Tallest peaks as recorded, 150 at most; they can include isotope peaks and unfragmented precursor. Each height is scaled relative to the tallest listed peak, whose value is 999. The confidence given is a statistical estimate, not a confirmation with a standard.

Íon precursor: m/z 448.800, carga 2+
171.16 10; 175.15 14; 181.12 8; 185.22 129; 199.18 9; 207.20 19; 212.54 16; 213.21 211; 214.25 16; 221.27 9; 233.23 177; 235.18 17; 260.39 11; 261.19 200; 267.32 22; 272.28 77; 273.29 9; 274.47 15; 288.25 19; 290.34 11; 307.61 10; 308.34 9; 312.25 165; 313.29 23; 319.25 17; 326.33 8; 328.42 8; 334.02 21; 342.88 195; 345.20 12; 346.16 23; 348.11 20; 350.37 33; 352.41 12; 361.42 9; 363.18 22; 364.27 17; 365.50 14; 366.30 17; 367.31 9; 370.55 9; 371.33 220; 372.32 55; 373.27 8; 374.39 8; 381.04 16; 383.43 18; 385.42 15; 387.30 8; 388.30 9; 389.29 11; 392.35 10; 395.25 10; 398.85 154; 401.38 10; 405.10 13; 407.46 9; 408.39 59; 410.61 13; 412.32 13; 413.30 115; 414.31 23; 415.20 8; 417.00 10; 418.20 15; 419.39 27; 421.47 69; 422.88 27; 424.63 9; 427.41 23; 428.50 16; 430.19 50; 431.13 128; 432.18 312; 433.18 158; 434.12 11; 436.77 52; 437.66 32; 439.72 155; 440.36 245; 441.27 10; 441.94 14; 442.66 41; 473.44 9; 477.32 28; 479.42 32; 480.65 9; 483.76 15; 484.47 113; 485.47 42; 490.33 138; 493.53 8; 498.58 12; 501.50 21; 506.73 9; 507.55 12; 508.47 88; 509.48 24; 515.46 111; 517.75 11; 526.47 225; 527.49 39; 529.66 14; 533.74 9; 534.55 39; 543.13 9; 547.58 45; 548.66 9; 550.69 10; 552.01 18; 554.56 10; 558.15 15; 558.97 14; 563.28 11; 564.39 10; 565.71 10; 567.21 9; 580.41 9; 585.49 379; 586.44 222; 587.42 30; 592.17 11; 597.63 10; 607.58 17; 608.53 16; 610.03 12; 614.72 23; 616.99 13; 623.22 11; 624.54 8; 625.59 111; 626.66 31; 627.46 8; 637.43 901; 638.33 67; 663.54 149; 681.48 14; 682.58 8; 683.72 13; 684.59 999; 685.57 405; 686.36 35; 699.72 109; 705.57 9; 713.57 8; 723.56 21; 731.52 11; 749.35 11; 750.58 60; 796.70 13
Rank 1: LVVTLVPR (about even) or IVVTLVPR (about even)
Neutral mass: 895.585 Da
Assigned peaks, taking the likeliest candidate: 272.28 [y2+], 371.33 [y3+], 484.47 [y4+], 585.49 [y5+], 684.59 [y6+], 342.88 [y6++], 213.21 [b2+], 312.25 [b3+], 413.30 [b4+], 526.47 [b5+], 625.59 [b6+], 508.47 [b5-H2O+], 185.22 [a2+], 439.72 [precursor-H2O++], 372.32 [y3+ M+1], 414.31 [b4+ M+1], 485.47 [y4+ M+1], 509.48 [b5-H2O+ M+1], 527.49 [b5+ M+1], 626.66 [b6+ M+1], 685.57 [y6+ M+1]

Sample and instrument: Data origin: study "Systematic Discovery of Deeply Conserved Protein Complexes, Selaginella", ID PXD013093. Material from Selaginella moellendorffii was analysed. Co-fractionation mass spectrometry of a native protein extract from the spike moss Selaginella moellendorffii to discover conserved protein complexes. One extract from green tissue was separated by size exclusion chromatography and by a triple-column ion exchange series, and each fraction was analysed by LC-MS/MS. The protein sample was treated with trypsin for digestion. Analysis was carried out on Orbitrap Fusion Lumos. MS2 resolution: low (0.5 m/z tolerance).